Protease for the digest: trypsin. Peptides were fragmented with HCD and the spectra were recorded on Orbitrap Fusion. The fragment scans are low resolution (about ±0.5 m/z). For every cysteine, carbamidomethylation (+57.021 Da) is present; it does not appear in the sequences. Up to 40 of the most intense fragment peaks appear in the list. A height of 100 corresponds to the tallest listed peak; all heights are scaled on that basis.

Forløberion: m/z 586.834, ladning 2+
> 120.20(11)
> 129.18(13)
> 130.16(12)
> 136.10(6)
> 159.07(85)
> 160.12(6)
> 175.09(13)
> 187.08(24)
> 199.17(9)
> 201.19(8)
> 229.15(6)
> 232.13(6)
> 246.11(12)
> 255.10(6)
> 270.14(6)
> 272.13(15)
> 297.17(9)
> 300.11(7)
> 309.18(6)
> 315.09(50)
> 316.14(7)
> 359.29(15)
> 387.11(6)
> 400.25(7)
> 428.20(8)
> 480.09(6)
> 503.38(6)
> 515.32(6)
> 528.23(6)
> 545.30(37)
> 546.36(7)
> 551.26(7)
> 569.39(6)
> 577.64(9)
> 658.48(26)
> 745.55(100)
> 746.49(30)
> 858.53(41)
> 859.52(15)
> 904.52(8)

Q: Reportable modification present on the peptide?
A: No modification to report.

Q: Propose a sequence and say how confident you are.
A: GAWLSLWLAR (99%)

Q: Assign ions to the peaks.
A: 745.55 = y6, 159.07 = W immonium, 315.09 = b3, 858.53 = y7, 545.30 = y4, 746.49 = y6 M+1, 658.48 = y5, 359.29 = y3, 859.52 = y7 M+1, 129.18 = b2, 175.09 = y1, 246.11 = y2, 297.17 = b3-H2O, 577.64 = parent-H2O++, 428.20 = b4, 546.36 = y4 M+1, 400.25 = a4, 528.23 = y4-NH3, 515.32 = b5, 229.15 = y2-NH3

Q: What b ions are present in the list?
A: b2, b3, b4 and b5.

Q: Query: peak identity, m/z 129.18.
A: Peak m/z 129.18 -> b2: the first 2 residues (GA), charge 1+.

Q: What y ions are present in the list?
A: y1, y2, y3, y4, y5, y6 and y7.